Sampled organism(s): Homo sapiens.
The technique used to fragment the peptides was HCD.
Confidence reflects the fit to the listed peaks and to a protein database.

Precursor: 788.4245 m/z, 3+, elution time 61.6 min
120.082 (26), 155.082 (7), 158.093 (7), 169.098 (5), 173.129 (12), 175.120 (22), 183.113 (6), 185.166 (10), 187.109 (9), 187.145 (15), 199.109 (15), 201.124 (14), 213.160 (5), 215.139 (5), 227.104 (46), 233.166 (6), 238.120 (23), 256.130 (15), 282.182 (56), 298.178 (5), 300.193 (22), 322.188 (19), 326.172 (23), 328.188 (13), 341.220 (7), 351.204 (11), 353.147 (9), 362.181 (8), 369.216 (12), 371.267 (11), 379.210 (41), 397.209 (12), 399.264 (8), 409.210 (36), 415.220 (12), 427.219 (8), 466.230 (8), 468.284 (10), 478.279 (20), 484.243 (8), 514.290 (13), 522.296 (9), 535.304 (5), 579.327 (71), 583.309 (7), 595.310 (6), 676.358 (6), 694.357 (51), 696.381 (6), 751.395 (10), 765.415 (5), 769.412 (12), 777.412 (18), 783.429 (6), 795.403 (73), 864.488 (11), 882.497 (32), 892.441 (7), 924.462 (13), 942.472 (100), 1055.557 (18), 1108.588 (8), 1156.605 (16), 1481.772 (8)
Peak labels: imm(F) = 120.082; PG internal = 155.082; y1-NH3 = 158.093; b2-H2O = 169.098; SL-CO internal = 173.129; y1 = 175.120; SL-H2O internal = 183.113; LV-CO internal = 185.166; b2 = 187.109; TL-CO internal = 187.145; PE-CO internal = 199.109; SL internal = 201.124; LV internal = 213.160; TL internal = 215.139; PE internal = 227.104; PGT-H2O internal = 238.120; PGT internal = 256.130; b3-H2O = 282.182; b3 = 300.193; y2 = 322.188; PEV internal = 326.172; LVD internal = 328.188; y3-NH3 = 362.181; PGTL internal = 369.216; a4 = 371.267; y3 = 379.210; b4 = 399.264; SLVD internal = 415.220; PEVT internal = 427.219; y4 = 478.279; b5 = 514.290; y5 = 579.327; PGTLPE internal = 595.310; y6 = 694.357; b8-H2O = 751.395; b8 = 769.412; y7 = 795.403; b9-H2O = 864.488; b9 = 882.497; y8-H2O = 924.462; y8 = 942.472; y9 = 1055.557; b11 = 1108.588; y10 = 1156.605; y13 = 1481.772
Sequences that fit: {"VSLVDPGTLPEVTLFTDTVGFR": "99%"}
Mods: none
Elemental formula: C108H171N25O34
Mass error: +4.1 ppm
Intensity explained: 84%
Backbone bonds with an ion: 17 of 21
Organism: Homo sapiens
Measured neutral mass: 2362.252 Da